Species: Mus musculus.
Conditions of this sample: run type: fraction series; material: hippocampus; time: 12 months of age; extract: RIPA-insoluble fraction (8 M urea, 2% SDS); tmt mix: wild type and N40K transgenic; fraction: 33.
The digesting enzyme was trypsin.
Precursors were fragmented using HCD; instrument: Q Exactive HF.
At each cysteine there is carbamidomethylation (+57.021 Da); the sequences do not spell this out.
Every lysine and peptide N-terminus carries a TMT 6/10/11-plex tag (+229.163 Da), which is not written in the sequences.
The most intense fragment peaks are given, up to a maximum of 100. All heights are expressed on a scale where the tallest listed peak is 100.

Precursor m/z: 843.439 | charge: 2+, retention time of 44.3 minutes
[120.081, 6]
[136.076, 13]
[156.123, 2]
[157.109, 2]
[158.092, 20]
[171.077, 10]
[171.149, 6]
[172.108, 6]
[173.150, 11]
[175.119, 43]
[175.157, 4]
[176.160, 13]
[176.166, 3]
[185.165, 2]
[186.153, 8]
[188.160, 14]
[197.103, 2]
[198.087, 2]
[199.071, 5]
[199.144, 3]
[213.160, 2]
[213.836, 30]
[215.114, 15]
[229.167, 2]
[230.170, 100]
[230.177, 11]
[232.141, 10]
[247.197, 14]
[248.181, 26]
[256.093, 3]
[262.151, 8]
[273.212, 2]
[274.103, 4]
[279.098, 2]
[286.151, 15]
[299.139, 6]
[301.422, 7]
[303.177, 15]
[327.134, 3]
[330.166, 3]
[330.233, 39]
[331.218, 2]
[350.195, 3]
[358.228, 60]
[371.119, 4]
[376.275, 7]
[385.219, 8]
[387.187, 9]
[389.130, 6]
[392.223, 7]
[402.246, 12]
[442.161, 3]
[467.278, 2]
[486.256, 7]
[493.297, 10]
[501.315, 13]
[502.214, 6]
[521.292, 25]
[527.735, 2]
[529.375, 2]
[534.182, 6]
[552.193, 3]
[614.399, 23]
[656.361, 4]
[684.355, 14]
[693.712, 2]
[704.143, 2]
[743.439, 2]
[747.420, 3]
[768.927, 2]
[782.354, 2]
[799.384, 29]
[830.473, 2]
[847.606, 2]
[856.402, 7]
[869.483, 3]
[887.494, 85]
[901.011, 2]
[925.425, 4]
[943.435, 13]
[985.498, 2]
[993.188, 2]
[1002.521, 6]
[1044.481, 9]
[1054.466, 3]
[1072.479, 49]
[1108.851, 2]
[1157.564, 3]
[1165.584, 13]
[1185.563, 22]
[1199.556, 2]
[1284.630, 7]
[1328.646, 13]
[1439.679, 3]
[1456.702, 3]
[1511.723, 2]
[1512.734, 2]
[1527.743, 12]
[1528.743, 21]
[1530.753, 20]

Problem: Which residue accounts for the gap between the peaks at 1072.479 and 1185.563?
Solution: Spacing 113.084 -> leucine or isoleucine (L/I), residue mass 113.084.

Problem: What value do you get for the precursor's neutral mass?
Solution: Neutral mass = 2 × (m/z − 1.00728) = 1684.863 Da.

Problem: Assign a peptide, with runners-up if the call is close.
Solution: QYYDGSEIVVAGR
Certainty: 99%

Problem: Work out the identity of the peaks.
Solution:
ion	m/z
immonium Y	136.076
y1-18	157.109
y1-17	158.092
internal VV-28	171.149
y1	175.119
internal IV-28	185.165
internal VV	199.144
internal IV	213.160
y2-17	215.114
whole tag	230.170
y2	232.141
internal GSE-18	256.093
internal GSE	274.103
internal YD	279.098
y3-17	286.151
internal YY-28	299.139
y3	303.177
internal YY	327.134
internal SEI	330.166
a1	330.233
b1	358.228
y4-17	385.219
internal GSEI	387.187
internal DGSE	389.130
y4	402.246
internal YYD	442.161
a2	493.297
y5	501.315
b2	521.292
y6	614.399
a3	656.361
b3	684.355
y7	743.439
b4-17	782.354
b4	799.384
y8	830.473
b5	856.402
y9-18	869.483
y9	887.494
b6-18	925.425
b6	943.435
y10-17	985.498
y10	1002.521
a7	1044.481
b7-18	1054.466
b7	1072.479
a8	1157.564
y11	1165.584
b8	1185.563
b9	1284.630
y12	1328.646

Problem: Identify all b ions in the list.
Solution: b1, b2, b3, b4, b5, b6, b7, b8 and b9.